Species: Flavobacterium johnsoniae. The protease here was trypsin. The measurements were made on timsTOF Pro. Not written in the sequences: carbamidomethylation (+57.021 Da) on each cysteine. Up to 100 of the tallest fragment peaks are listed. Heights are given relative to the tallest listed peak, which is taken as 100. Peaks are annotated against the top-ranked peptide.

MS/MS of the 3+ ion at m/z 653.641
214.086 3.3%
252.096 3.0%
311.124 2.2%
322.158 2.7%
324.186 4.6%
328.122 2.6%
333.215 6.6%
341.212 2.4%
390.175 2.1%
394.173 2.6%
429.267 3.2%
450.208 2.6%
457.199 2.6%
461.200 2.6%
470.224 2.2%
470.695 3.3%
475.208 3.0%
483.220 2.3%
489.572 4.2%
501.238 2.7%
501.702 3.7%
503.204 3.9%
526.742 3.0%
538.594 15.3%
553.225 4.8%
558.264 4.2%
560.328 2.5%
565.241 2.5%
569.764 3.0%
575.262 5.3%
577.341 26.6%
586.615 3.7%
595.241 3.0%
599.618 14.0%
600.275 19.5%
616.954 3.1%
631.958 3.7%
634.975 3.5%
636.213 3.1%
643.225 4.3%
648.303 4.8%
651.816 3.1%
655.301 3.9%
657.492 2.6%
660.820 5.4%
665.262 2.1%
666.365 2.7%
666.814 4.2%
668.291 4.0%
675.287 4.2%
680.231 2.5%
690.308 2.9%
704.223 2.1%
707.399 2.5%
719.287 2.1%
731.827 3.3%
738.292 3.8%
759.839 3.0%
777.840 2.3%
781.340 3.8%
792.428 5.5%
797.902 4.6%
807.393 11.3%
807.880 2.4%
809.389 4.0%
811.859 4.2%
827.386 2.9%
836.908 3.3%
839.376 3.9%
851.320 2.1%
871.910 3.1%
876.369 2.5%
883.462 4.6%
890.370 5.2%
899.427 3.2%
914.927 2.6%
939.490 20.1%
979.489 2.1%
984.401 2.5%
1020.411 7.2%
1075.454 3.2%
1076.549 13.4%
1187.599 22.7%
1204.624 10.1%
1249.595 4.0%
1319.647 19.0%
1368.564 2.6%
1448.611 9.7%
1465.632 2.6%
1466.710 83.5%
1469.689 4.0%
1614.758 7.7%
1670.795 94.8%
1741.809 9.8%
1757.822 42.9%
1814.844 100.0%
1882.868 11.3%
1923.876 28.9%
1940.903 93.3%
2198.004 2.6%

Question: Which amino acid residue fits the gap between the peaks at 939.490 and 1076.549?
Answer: gap=137.059; residue=histidine (H); residue mass=137.059

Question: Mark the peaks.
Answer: y3 = 333.215, y5 = 577.341, y7 = 792.428, y8 = 939.490, y9 = 1076.549, y10 = 1204.624, y11 = 1319.647, y12 = 1466.710, y13^2+ = 807.393, y14 = 1670.795, y15 = 1757.822, y15^3+ = 586.615, y16 = 1814.844, b10 = 1020.411, y10-NH3 = 1187.599, y11-NH3^2+ = 651.816, y14-NH3^2+ = 827.386, y16-NH3^2+ = 899.427, b5-H2O = 328.122, b10-H2O^2+ = 501.702

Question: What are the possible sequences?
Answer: GSGSGFFDQHFSQPFSVK (99%)